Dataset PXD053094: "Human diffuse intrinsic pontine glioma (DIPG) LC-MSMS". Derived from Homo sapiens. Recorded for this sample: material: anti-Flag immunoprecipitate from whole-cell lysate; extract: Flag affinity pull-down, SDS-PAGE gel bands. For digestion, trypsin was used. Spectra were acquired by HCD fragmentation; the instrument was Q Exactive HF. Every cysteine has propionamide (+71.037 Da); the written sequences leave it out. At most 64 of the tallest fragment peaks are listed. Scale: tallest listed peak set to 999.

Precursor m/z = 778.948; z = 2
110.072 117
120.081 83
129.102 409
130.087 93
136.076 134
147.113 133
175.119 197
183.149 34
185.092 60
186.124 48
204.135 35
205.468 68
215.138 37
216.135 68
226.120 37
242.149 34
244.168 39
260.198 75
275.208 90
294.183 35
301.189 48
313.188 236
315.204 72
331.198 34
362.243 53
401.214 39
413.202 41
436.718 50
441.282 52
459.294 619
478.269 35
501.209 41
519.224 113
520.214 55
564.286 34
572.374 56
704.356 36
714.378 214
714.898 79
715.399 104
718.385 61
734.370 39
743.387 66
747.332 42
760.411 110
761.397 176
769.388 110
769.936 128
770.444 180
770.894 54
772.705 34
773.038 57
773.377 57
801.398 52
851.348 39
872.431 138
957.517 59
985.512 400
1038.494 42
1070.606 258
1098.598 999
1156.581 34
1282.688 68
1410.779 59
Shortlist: {"RVCEEIAIIPSKK": "99%"}
Modified residues: only the fixed ones
Explained intensity: 61%
Cleavages seen: 7 of 12
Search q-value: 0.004
Identified fragments:
y1-H2O+ 129.102
y1-NH3+ 130.087
y1+ 147.113
internal PS 185.092
internal SK 216.135
y2+ 275.208
internal PSK 313.188
y3+ 362.243
b3-NH3+ 413.202
b7++ 436.718
y4-H2O+ 441.282
y4+ 459.294
y5+ 572.374
precursor-H2O++ 769.936
precursor-H2O++ 13C 770.444
b6+ 801.398
b7+ 872.431
a8+ 957.517
b8+ 985.512
a9+ 1070.606
b9+ 1098.598
b11+ 1282.688
b12+ 1410.779